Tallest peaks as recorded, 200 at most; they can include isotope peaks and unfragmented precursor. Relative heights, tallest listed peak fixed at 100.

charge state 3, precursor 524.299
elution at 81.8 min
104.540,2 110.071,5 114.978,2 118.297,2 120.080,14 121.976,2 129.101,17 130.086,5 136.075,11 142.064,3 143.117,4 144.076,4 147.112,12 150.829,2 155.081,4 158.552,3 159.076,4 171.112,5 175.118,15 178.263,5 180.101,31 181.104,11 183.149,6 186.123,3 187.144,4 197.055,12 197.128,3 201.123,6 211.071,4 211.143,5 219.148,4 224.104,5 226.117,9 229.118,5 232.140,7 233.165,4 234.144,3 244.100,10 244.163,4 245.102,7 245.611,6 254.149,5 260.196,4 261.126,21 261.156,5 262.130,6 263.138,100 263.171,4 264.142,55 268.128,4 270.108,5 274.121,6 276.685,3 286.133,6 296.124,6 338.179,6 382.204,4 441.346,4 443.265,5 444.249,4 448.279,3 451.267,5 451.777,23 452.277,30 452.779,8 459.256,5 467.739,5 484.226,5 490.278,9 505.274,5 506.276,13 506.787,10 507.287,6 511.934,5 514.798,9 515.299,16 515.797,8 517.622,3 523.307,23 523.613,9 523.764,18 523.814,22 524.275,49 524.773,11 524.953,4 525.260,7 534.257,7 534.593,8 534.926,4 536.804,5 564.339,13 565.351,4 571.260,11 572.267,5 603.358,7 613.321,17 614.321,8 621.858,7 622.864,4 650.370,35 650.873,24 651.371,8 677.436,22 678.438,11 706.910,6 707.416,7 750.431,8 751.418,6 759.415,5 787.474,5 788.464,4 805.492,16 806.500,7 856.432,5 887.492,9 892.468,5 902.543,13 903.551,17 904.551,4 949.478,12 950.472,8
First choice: GTIGGIGKHFLFAPR
Match confidence: 99%
Modifications: none
Chemical formula: C74H115N21O17
Calculated monoisotopic mass: 1569.8780 Da
Backbone bonds with an ion: 9 of 14
Measured neutral mass: 1569.875 Da
Interpreted peaks:
ion	m/z
Imm-H	110.071
Imm-F	120.080
b2	159.076
y1	175.118
a3	244.163
b3-H2O	254.149
y7++	444.249
y4	490.278
y9++	536.804
y5	603.358
y11++	621.858
b13++	650.370
b13++ 13C	650.873
b13++ 13C2	651.371
y13++	706.910
y13++ 13C	707.416
y6	750.431
y7	887.492

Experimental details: Recorded for this sample: organism: Saccharomyces cerevisiae. Peptides were produced with trypsin as the protease. Fragmentation used: HCD.